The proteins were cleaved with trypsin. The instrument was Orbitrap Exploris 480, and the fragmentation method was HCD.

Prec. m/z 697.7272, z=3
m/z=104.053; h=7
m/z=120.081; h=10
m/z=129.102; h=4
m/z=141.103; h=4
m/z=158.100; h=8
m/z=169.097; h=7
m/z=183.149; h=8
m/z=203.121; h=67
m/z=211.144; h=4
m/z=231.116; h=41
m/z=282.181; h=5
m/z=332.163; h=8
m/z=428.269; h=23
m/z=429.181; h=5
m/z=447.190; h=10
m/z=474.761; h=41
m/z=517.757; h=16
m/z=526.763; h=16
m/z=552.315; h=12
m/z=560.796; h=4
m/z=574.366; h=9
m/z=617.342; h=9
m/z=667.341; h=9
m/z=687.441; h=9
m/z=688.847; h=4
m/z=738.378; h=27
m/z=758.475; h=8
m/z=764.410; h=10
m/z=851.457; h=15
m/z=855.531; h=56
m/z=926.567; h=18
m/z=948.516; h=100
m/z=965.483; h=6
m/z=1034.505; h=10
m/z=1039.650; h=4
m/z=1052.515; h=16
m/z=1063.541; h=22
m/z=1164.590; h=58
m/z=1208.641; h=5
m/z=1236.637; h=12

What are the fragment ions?
687.441 (y7+), 758.475 (y8+ +A), 855.531 (y9+ +P), 428.269 (y9++), 926.567 (y10+ +A), 1039.650 (y11+ +L), 617.342 (b5+), 764.410 (b6+ +F), 965.483 (b8+ +SN), 1052.515 (b9+ +S), 526.763 (b9++), 1236.637 (b11+ +LA), 129.102 (y1-H2O+), 1034.505 (b9-H2O+), 517.757 (b9-H2O++), 1208.641 (a11+), 282.181 (int LAP), 120.081 (imm F)

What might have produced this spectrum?
  SRPYLFSNSLAPAIVGASIK (confidence 99%)
Probable second peptide in the scan: MVTDPIADYLTR (2+, m/z 697.85): 231.116 (b2+), 332.163 (b3+), 447.190 (b4+), 552.315 (y4+), 667.341 (y5+), 738.378 (y6+), 851.457 (y7+), 948.516 (y8+), 1063.541 (y9+), 1164.590 (y10+)